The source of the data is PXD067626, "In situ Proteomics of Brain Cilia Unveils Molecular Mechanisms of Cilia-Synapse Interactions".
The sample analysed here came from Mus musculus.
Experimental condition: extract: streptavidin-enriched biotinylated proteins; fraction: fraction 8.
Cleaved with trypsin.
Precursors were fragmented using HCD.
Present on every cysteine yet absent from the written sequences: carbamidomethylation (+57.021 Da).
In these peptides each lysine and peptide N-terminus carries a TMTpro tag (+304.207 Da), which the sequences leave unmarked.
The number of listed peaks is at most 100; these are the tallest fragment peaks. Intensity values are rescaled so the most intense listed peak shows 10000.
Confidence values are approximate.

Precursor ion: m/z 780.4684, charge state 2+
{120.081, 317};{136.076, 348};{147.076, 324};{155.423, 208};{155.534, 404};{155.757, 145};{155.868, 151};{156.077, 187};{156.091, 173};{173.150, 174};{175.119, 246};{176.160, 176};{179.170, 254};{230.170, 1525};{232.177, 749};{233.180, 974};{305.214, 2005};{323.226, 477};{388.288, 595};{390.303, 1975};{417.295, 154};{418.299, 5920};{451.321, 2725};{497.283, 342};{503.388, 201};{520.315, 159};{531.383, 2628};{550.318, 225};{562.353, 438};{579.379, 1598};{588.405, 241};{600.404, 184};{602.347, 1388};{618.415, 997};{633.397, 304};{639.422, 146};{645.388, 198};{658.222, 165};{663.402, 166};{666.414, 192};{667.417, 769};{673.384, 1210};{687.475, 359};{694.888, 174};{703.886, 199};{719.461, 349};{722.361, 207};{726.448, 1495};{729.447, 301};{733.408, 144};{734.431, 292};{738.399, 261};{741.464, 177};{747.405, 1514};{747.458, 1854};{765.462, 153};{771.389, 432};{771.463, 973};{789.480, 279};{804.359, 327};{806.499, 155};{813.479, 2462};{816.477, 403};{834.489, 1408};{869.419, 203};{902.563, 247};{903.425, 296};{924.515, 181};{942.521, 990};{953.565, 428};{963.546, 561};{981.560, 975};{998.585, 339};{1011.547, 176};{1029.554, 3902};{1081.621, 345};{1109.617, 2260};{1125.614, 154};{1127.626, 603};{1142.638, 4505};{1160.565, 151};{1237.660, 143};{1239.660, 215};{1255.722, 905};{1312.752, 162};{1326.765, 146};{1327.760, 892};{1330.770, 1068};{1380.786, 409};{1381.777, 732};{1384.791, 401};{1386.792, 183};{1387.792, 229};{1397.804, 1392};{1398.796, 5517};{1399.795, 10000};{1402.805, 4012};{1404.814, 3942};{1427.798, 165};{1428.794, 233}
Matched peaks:
* 451.321 = y1+
* 579.379 = y2+
* 726.448 = y3+
* 813.479 = y4+
* 942.521 = y5+
* 1029.554 = y6+
* 1142.638 = y7+
* 418.299 = b1+
* 531.383 = b2+
* 618.415 = b3+
* 747.458 = b4+
* 834.489 = b5+
* 981.560 = b6+
* 1109.617 = b7+
* 562.353 = y2-NH3+
* 924.515 = y5-H2O+
* 1011.547 = y6-H2O+
* 1125.614 = y7-NH3+
* 600.404 = b3-H2O+
* 729.447 = b4-H2O+
* 816.477 = b5-H2O+
* 963.546 = b6-H2O+
* 390.303 = a1+
* 503.388 = a2+
* 719.461 = a4+
* 806.499 = a5+
* 953.565 = a6+
* 1081.621 = a7+
* 771.463 = p-H2O++
* 120.081 = immonium F
* 305.214 = tag ion
Top candidate: IISESFQK
Probability correct: 99%
Runners-up: none found
Modifications: only the fixed ones
Molecular formula: C59[13C]14H120N12[15N]4O20
Monoisotopic mass: 1558.9216 Da
Intensity explained: 46%
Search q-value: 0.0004
Measured neutral mass: 1558.922 Da
Stretches of unproven order: none